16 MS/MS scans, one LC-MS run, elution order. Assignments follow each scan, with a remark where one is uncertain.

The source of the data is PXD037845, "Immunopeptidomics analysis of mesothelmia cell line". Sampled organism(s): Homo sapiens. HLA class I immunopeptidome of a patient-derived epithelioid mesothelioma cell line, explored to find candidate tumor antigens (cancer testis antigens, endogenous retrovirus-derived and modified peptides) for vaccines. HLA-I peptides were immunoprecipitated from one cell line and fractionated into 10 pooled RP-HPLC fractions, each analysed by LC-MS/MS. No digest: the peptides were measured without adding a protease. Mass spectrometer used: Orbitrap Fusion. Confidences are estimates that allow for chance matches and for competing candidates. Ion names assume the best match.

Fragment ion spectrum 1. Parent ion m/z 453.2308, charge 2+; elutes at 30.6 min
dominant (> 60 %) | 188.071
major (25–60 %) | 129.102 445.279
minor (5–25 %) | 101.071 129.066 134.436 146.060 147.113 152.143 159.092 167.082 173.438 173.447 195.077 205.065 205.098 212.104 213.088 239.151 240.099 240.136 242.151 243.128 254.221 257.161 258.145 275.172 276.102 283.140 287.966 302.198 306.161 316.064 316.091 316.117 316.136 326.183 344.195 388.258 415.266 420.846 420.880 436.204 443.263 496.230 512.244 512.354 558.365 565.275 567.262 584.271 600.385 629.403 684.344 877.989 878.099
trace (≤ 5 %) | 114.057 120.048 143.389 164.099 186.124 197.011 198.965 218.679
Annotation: none made
Candidate: none found
Precursor neutral mass: 904.447 Da

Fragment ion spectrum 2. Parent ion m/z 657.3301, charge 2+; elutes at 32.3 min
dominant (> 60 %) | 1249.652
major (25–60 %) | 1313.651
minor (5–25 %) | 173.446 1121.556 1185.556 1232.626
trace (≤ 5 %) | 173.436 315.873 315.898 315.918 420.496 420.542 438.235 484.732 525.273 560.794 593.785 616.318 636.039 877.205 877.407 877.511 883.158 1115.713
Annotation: none made
Candidate: unidentified
Precursor neutral mass: 1312.646 Da

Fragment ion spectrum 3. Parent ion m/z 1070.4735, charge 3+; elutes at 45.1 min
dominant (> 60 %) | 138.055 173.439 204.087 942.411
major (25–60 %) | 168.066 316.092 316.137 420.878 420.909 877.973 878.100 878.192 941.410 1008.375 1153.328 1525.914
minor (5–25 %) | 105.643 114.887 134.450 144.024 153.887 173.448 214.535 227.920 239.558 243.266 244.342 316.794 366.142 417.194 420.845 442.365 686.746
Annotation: none made
Candidate: no confident match
Precursor neutral mass: 3208.399 Da

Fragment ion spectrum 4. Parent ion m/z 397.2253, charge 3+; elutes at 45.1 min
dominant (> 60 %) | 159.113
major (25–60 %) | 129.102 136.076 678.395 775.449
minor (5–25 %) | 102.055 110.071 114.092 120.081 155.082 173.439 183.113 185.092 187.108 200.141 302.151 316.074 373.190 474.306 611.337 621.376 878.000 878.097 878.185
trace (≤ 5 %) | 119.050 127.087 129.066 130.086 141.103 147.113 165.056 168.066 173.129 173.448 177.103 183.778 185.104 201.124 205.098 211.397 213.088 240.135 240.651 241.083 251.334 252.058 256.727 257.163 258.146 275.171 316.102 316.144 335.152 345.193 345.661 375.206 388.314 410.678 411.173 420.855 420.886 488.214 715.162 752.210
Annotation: none made
Candidate: none found
Precursor neutral mass: 1188.654 Da

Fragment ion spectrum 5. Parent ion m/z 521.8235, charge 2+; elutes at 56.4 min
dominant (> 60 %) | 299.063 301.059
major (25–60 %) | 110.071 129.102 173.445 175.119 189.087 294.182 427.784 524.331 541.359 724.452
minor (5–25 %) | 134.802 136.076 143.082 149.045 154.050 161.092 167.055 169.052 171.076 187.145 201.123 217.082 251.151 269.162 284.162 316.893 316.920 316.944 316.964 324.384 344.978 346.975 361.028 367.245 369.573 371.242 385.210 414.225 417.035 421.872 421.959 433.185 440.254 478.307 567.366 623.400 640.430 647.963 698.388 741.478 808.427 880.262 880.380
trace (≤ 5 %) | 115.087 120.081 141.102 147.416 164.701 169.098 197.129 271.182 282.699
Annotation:
175.12	y1 +R
541.36	y4 +PLR
271.18	y4^2+
640.43	y5 +V
741.48	y6 +T
371.24	y6^2+
427.78	y7^2+ +I
478.31	y8^2+ +T
189.09	b2 +ST
524.33	y4-NH3
623.40	y5-NH3
724.45	y6-NH3
171.08	b2-H2O
284.16	b3-H2O
385.21	b4-H2O
161.09	a2
367.25	internal PLR
Candidate: STITVPLRR (99%)
Intensity explained: 32% | Precursor neutral mass: 1041.632 Da

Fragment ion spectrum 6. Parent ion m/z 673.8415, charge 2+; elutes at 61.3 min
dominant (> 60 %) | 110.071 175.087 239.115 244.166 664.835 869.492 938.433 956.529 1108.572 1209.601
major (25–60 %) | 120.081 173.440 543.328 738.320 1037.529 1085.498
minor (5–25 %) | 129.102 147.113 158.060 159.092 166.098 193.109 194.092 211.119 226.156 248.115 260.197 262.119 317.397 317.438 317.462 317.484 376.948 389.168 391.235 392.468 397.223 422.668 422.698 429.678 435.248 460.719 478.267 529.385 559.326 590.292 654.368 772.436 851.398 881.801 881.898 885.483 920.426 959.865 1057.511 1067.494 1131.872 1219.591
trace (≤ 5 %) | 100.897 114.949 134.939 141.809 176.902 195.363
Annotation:
147.11	y1 +K
244.17	y2 +P
391.24	y3 +F
478.27	y4 +S
1037.53	y10
1108.57	y11 +A
239.12	b2 +HT
129.10	y1-H2O
226.16	y2-H2O
262.12	b6-H2O^2+
738.32	b8-H2O
851.40	b9-H2O
938.43	b10-H2O
1085.50	b11-H2O
211.12	a2
664.84	precursor-H2O^2+
110.07	imm. H
120.08	imm. F
Candidate: HTAGSSQSLSFPK (99%)
Intensity explained: 51% | Precursor neutral mass: 1345.668 Da

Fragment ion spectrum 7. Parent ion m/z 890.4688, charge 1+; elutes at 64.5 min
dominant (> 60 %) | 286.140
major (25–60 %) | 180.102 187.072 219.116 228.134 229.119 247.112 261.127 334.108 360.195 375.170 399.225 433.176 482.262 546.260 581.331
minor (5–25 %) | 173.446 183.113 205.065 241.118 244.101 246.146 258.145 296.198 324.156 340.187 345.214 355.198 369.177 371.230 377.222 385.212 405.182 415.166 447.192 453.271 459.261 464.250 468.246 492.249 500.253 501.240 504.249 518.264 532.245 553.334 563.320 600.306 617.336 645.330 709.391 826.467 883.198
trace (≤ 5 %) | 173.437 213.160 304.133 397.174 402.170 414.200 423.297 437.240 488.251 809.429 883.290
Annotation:
246.15	y2 +QV
345.21	y3 +V
492.25	y4 +M(ox)
187.07	b2 +GE
286.14	b3 +V
399.23	b4 +L
546.26	b5 +M(ox)
645.33	b6 +V
228.13	y2-H2O
482.26	b5-CH4SO
581.33	b6-CH4SO
709.39	b7-CH4SO
258.15	a3
371.23	a4
518.26	a5
617.34	a6
826.47	precursor-CH4SO
360.20	internal VLM(ox)
375.17	internal M(ox)VQ
459.26	internal VLM(ox)V
Candidate: GEVLM(ox)VQV (95%)
Intensity explained: 48% | Precursor neutral mass: 889.462 Da

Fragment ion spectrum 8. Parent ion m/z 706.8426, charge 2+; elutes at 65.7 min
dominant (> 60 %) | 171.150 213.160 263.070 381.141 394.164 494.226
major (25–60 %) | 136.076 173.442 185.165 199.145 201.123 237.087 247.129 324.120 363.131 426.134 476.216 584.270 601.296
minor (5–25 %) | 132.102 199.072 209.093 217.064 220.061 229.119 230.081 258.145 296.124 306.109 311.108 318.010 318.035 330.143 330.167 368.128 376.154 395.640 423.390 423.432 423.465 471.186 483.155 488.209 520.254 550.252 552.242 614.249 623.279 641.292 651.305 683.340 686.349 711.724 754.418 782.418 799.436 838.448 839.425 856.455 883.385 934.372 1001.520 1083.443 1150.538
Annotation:
132.10	y1 +L
247.13	y2 +D
394.16	y3 +M(ox)
614.25	y5 +GY
199.15	b2 +VV
686.35	b7
799.44	b8 +L
856.46	b9 +G
229.12	y2-H2O
330.17	y3-CH4SO
376.15	y3-H2O
550.25	y5-CH4SO
1150.54	y11-CH4SO
838.45	b9-H2O
839.43	b9-NH3
171.15	a2
258.15	internal VTG
330.14	internal TNN
368.13	internal GYM(ox)
426.13	internal YM(ox)D
483.16	internal GYM(ox)D
136.08	imm. Y
Candidate: VVTGTNNLGYM(ox)DL (99%)
Intensity explained: 36% | Precursor neutral mass: 1411.671 Da

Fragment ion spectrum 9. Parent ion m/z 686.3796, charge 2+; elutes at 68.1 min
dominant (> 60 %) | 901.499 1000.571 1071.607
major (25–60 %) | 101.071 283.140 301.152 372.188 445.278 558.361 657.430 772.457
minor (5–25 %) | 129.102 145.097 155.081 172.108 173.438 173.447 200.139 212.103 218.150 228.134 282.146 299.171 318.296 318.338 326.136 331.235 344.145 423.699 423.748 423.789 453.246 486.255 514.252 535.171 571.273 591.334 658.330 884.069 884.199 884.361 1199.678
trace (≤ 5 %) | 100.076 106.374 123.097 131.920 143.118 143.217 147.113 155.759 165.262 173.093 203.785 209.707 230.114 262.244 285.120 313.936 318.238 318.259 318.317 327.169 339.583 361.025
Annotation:
147.11	y1 +K
218.15	y2 +A
331.24	y3 +I
445.28	y4 +N
558.36	y5 +L
657.43	y6 +V
772.46	y7 +D
901.50	y8 +E
1000.57	y9 +V
1071.61	y10 +A
173.09	b2 +AT
301.15	b3 +Q
372.19	b4 +A
129.10	y1-H2O
200.14	y2-H2O
591.33	y11-H2O^2+
155.08	b2-H2O
283.14	b3-H2O
453.25	b5-H2O
145.10	a2
212.10	internal TQ-H2O
228.13	internal LN
230.11	internal TQ
299.17	internal QAV
326.14	internal VED-H2O
344.15	internal VED
101.07	imm. Q
Candidate: ATQAVEDVLNIAK (99%)
Intensity explained: 76% | Precursor neutral mass: 1370.745 Da

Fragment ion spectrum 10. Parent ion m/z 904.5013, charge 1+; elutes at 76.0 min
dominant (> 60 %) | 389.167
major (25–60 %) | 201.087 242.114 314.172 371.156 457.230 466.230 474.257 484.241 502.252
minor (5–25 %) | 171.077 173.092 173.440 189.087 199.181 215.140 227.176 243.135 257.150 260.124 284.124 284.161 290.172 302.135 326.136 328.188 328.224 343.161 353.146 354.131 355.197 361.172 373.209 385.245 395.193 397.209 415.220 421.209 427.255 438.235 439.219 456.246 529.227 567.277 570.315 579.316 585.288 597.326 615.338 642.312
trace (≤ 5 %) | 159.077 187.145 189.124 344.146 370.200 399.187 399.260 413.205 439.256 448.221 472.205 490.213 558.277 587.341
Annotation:
189.12	y2 +GL
290.17	y3 +T
189.09	b2 +ST
260.12	b3 +A
389.17	b4 +E
502.25	b5 +L
615.34	b6 +I
385.25	y4-H2O
371.16	b4-H2O
484.24	b5-H2O
597.33	b6-H2O
361.17	a4
474.26	a5
587.34	a6
284.12	internal TAE-H2O
302.14	internal TAE
314.17	internal AEL
328.22	internal LIT
415.22	internal TAEL
427.26	internal AELI
Candidate: STAELITGL (95%)
Intensity explained: 52% | Precursor neutral mass: 903.494 Da

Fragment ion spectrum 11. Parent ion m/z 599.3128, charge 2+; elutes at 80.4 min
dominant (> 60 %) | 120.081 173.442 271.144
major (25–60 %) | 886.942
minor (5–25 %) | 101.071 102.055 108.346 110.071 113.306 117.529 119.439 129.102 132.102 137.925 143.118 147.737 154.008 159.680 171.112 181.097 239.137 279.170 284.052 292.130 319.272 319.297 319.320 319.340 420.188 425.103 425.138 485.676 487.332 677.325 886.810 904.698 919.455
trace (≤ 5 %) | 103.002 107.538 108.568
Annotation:
132.10	y1 +L
279.17	y2 +F
292.13	b2 +YQ
420.19	b3 +Q
677.33	b5 +KE
919.46	b7 +IE
101.07	imm. Q
102.06	imm. E
120.08	imm. F
Candidate: YQQKEIEFL (80%) / none of these (20%)
Precursor neutral mass: 1196.611 Da

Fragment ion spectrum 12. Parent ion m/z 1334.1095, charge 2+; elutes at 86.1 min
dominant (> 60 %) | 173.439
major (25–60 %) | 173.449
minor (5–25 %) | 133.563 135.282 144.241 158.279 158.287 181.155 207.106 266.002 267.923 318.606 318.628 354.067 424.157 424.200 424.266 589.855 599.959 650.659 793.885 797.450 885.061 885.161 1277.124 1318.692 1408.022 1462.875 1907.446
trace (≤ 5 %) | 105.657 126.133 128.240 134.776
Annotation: none made
Candidate: no peptide assigned
Precursor neutral mass: 2666.204 Da

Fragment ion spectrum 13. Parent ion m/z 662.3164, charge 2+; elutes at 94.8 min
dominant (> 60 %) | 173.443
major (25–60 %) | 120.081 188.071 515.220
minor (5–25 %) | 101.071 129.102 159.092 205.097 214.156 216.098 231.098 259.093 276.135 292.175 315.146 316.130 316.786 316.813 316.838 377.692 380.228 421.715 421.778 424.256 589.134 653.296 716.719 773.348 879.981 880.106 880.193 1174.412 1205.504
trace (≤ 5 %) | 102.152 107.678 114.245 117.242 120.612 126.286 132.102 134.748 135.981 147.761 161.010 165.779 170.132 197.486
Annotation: none made
Candidate: no peptide assigned
Precursor neutral mass: 1322.618 Da

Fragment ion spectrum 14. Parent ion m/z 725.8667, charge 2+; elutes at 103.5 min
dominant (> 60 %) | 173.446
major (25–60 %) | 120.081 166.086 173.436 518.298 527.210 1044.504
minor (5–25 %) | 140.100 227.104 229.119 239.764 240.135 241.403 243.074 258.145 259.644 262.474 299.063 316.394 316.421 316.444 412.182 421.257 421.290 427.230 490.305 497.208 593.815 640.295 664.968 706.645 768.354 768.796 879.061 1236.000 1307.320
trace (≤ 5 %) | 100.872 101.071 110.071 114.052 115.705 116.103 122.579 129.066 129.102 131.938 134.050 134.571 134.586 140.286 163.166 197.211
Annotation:
166.09	y1 +F
258.15	b2 +KE
518.30	b4 +FL
1044.50	b9
240.14	b2-H2O
490.31	a4
412.18	internal PEGQ
527.21	internal PEGQD
640.30	internal PEGQDI
101.07	imm. Q
120.08	imm. F
Candidate: KEFLPEGQDIGAF (75%) / none of these (25%)
Precursor neutral mass: 1449.719 Da

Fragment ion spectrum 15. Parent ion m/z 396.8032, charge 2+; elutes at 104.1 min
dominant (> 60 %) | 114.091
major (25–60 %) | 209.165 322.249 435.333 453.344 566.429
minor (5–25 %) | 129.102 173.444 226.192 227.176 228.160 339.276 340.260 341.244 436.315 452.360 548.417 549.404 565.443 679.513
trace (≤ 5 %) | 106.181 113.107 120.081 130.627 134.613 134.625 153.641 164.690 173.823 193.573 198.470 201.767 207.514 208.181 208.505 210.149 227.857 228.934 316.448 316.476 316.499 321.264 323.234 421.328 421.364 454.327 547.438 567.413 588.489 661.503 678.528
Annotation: none made
Candidate: none found
Precursor neutral mass: 791.592 Da

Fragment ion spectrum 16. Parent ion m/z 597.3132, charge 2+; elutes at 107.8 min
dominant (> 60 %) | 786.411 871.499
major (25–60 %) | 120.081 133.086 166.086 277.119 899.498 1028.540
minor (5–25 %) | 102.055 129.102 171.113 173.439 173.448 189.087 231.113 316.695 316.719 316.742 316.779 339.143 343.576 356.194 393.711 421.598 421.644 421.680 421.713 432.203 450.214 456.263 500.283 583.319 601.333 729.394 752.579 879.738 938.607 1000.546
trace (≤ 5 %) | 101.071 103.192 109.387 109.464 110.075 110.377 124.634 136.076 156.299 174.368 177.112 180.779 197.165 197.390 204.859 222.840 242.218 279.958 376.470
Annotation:
166.09	y1 +F
500.28	b4
601.33	b5 +T
729.39	b6 +Q
786.41	b7 +G
393.71	b7^2+
899.50	b8 +L
1028.54	b9 +E
277.12	y2-H2O
583.32	b5-H2O
356.19	b6-H2O^2+
871.50	a8
1000.55	a9
171.11	internal GL
101.07	imm. Q
102.06	imm. E
120.08	imm. F
Candidate: RETLTQGLEF (95%)
Intensity explained: 60% | Precursor neutral mass: 1192.612 Da